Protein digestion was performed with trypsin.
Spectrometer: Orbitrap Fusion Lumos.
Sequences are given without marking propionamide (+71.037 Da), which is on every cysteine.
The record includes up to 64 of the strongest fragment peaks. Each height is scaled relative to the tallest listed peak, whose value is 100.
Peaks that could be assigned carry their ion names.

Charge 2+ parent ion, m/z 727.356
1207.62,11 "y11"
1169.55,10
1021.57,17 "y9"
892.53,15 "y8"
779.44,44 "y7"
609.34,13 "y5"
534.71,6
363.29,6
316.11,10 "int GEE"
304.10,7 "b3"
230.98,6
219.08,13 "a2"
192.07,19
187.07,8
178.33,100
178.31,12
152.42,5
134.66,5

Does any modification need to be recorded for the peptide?
No.

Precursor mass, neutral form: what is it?
1452.697 Da, i.e. (m/z − 1.00728) × 2.

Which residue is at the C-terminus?
Arginine, symbol R.

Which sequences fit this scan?
DMGEEIGLATVYR - secure

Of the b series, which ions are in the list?
b3.